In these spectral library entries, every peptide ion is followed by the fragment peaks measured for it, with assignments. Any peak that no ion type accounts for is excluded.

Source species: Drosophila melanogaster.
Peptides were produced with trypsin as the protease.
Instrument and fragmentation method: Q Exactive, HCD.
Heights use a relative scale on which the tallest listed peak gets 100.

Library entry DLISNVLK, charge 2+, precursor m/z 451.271
129.102 (9) [y1-H2O]
130.086 (4) [y1-NH3]
147.113 (9) [y1]
186.123 (3) [int. NV-CO]
201.123 (100) [a2]
202.082 (12) [int. SN]
214.118 (2) [int. NV]
229.118 (17) [b2]
242.187 (2) [y2-H2O]
260.197 (14) [y2]
297.154 (3) [int. ISN-H2O]
301.151 (18) [int. SNV]
315.166 (9) [int. ISN]
359.265 (4) [y3]
414.234 (12) [int. ISNV]
473.309 (4) [y4]
560.340 (26) [y5]
673.424 (25) [y6]
Assignment confidence: high

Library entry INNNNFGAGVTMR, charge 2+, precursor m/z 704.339
120.081 (19) [imm. F]
173.128 (19) [int. VT-CO]
175.119 (34) [y1]
183.112 (16) [int. VT-H2O]
201.123 (18) [int. VT]
211.107 (10) [b2-NH3]
228.134 (28) [b2]
229.093 (23) [int. NN]
342.177 (9) [b3]
343.135 (10) [int. NNN]
407.205 (29) [y3]
563.297 (43) [y5]
634.334 (26) [y6]
691.354 (100) [y7]
838.422 (49) [y8]
952.463 (29) [y9]
1066.507 (21) [y10]
1163.528 (9) [y11-NH3]
1180.546 (21) [y11]
Assignment confidence: fairly high

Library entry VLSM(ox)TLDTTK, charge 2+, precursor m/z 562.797
129.102 (63) [y1-H2O]
130.086 (28) [y1-NH3]
147.113 (44) [y1]
185.164 (100) [a2]
213.159 (26) [b2]
349.207 (19) [y3]
464.233 (19) [y4]
577.318 (10) [y5]
678.366 (26) [y6]
848.435 (53) [y8-CH4SO]
912.432 (37) [y8]
Assignment confidence: high

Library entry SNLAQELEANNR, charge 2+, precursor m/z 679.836
101.071 (18) [imm. Q]
102.055 (15) [imm. E]
175.119 (42) [y1]
202.082 (100) [b2]
289.161 (40) [y2]
315.166 (40) [b3]
474.243 (13) [y4]
716.368 (16) [y6]
845.409 (19) [y7]
973.469 (27) [y8]
1044.507 (21) [y9]
Assignment confidence: high

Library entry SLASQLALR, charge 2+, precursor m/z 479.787
101.071 (7) [imm. Q]
158.092 (3) [y1-NH3]
159.076 (7) [int. AS]
173.128 (100) [a2]
175.119 (16) [y1]
201.123 (38) [b2]
216.098 (4) [int. SQ]
270.191 (3) [y2-H2O]
272.158 (4) [b3]
287.133 (3) [int. ASQ]
288.202 (9) [y2]
359.240 (9) [y3]
472.323 (13) [y4]
600.383 (8) [y5]
687.413 (29) [y6]
740.438 (4) [y7-H2O]
758.450 (61) [y7]
Assignment confidence: high